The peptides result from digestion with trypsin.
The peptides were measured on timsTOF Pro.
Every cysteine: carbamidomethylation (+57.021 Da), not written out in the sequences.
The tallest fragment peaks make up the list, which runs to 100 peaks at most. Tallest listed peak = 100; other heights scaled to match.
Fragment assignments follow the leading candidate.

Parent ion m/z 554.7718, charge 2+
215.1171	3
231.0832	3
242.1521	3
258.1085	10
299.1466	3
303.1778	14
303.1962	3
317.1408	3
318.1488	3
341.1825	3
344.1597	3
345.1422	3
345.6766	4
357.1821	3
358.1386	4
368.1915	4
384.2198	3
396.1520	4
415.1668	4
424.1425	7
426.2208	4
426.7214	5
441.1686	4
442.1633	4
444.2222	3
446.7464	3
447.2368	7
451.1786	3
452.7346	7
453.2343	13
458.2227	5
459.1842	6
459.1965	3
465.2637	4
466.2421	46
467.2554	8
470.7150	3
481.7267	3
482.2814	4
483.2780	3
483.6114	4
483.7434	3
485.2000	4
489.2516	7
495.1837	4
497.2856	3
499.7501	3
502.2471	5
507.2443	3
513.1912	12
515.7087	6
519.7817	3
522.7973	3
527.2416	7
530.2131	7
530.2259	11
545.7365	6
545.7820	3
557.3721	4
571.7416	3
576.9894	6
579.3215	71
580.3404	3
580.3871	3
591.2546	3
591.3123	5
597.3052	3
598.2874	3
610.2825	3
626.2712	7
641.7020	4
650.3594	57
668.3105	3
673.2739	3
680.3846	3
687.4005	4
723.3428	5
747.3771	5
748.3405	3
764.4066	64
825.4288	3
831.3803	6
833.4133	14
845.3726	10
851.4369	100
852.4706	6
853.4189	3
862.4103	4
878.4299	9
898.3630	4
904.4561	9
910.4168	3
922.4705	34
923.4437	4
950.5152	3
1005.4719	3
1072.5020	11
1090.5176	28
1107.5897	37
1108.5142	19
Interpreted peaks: 303.1778 is y3 +GAR, 466.2421 is y4 +Y, 579.3215 is y5 +L, 650.3594 is y6 +A, 764.4066 is y7 +N, 851.4369 is y8 +S, 426.2208 is y8^2, 922.4705 is y9 +A, 258.1085 is b3 +DAA, 345.1422 is b4 +S, 459.1842 is b5 +N, 530.2259 is b6 +A, 747.3771 is y7-NH3, 833.4133 is y8-H2O, 904.4561 is y9-H2O, 452.7346 is y9-H2O^2, 453.2343 is y9-NH3^2, 441.1686 is b5-H2O, 442.1633 is b5-NH3, 513.1912 is b6-NH3, 626.2712 is b7-NH3, 845.3726 is b9-H2O, 344.1597 is internal AASN
Top hit: DAASNALYGAR (confident, 99%)
Monoisotopic mass: 1107.5309 Da | Precursor error: -1.7 ppm | Intensity explained: 57% | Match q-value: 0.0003 | Precursor neutral mass: 1107.529 Da | Residues the ladder does not order: D1-A2, G9-R11